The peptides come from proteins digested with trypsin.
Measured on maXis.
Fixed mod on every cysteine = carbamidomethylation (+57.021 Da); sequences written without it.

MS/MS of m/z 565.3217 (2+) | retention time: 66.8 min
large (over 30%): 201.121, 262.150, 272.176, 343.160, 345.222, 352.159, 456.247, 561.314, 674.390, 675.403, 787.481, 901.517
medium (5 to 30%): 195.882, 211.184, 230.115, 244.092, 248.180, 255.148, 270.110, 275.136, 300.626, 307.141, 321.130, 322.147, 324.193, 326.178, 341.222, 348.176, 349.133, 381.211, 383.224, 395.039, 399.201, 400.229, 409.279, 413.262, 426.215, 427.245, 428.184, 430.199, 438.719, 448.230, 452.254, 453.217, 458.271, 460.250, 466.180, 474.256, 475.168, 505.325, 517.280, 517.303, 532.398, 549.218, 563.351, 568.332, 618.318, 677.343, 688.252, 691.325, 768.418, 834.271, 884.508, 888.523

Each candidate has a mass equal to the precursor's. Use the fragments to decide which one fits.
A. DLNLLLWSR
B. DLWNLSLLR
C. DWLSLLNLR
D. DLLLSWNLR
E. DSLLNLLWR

A, peptide DLNLLLWSR.

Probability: 0.99
Explained peaks: 201.12 is a2 | 262.15 is y2 | 343.16 is b3 | 448.23 is y3 | 456.25 is b4 | 561.31 is y4 | 674.39 is y5 | 787.48 is y6 | 884.51 is y7-NH3 | 901.52 is y7